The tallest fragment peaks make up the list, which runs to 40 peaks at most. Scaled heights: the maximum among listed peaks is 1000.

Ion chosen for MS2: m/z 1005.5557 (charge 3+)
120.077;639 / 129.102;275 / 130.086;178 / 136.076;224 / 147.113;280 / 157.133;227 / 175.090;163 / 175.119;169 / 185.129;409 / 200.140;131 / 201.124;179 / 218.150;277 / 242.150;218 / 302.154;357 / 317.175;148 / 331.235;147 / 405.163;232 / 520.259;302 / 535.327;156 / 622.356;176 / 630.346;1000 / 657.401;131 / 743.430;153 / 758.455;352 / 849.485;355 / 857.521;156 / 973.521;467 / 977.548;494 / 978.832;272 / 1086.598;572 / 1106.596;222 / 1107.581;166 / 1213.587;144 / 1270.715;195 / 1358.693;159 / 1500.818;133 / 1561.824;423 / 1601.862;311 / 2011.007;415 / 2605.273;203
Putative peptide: IALQNASSIASLMITTEALITEIPEKEK
ID confidence: 0.90
Elemental formula: C132H228N32O45S
Calculated monoisotopic mass: 3013.6257 Da
Error: +6.5 ppm
Bonds covered: 9 of 27
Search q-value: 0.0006
Protein match: Chaperonin GroEL (groEL, A0A564ZLJ9)
Protein positions: 501-528
Taxon: Candidatus Methylomirabilis
Precursor neutral mass: 3013.645 Da
Residues whose order the peaks leave open: I1-A2, L3-I14, T16-E17, A18-L19, T21-E22, P24-E27
Peak identities:
- 129.10: y1-H2O
- 130.09: y1-NH3
- 147.11: y1
- 157.13: a2
- 185.13: b2
- 630.35: y5
- 743.43: y6
- 973.52: y8
- 1086.60: y9
- 1270.72: y11
- 1500.82: y13
- 1601.86: y14

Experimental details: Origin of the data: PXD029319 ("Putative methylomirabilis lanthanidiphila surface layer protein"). This sample is of Candidatus Methylomirabilis lanthanidiphila origin. Sample details: material: enriched S-layer patches from bioreactor enrichment culture; medium: nitrite mineral medium with methane; extract: S-layer enrichment (SDS boiling, ultracentrifugation). Digestion protease: trypsin. MS used: Q Exactive.